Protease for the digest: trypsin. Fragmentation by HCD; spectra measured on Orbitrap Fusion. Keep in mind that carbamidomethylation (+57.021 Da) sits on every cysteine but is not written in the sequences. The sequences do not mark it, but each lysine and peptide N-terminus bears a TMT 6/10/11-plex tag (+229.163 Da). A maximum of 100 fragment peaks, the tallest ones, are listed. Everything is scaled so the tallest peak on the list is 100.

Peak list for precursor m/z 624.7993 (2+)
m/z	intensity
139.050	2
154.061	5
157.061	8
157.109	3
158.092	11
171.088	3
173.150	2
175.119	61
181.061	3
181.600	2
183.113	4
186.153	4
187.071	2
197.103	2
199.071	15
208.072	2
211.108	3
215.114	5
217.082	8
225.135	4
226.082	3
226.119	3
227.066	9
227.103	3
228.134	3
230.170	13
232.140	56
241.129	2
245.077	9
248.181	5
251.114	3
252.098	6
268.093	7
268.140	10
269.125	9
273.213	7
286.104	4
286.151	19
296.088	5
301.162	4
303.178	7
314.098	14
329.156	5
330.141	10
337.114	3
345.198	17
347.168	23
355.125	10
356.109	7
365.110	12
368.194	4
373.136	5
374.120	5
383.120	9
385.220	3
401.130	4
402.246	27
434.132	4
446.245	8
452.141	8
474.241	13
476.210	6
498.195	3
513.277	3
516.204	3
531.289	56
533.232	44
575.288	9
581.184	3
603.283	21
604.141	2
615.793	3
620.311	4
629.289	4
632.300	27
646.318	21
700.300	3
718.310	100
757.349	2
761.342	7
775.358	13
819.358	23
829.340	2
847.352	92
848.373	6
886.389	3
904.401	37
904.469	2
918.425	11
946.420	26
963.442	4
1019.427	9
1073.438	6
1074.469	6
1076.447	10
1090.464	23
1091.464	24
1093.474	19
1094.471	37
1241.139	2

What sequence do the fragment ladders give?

Neutral precursor mass: 1247.584 Da, from m/z 624.7993 at charge 2+.

Here is the y series, read from the C-terminus and starting from water plus a proton (19.018):
y1 175.119: +156.101 = R
y2 303.178: +128.059 = Q
y3 402.246: +99.068 = V
y4 531.289: +129.043 = E
y5 646.318: +115.029 = D
y6 775.358: +129.040 = E
y7 904.401: +129.043 = E
From the final y ion to the full peptide (MH+): 344.19 = D with the terminal +229.16

b series read N-terminus first; origin at a proton (1.007):
b1 345.198: +344.191 = D with the terminal +229.16
b2 474.241: +129.043 = E
b3 603.283: +129.042 = E
b4 718.310: +115.027 = D
b5 847.352: +129.042 = E
b6 946.420: +99.068 = V
b7 1074.469: +128.049 = Q
MH+ minus water minus the last b ion: 156.11 = R

Assigned peptide DEEDEVQR, theoretical mass 1247.583 Da.

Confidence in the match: high
Peak assignments: 718.310 -> b_4, 847.352 -> b_5, 175.119 -> y_1, 531.289 -> y_4, 904.401 -> y_7, 402.246 -> y_3, 946.420 -> b_6, 819.358 -> a_5, 646.318 -> y_5, 603.283 -> b_3, 286.151 -> y_2-17, 345.198 -> b_1, 474.241 -> b_2, 230.170 -> intact tag, 775.358 -> y_6, 158.092 -> y_1-17, 918.425 -> a_6, 245.077 -> int(ED), 227.066 -> int(ED-18), 575.288 -> a_3, 217.082 -> int(ED-28), 446.245 -> a_2, 303.178 -> y_2, 356.109 -> int(EED-18), 1074.469 -> b_7, 374.120 -> int(EED), 629.289 -> y_5-17, 513.277 -> y_4-18, 886.389 -> y_7-18, 385.220 -> y_3-17, 700.300 -> b_4-18, 615.793 -> precursor-18(2+), 228.134 -> int(VQ), 157.109 -> y_1-18, 829.340 -> b_5-18, 757.349 -> y_6-18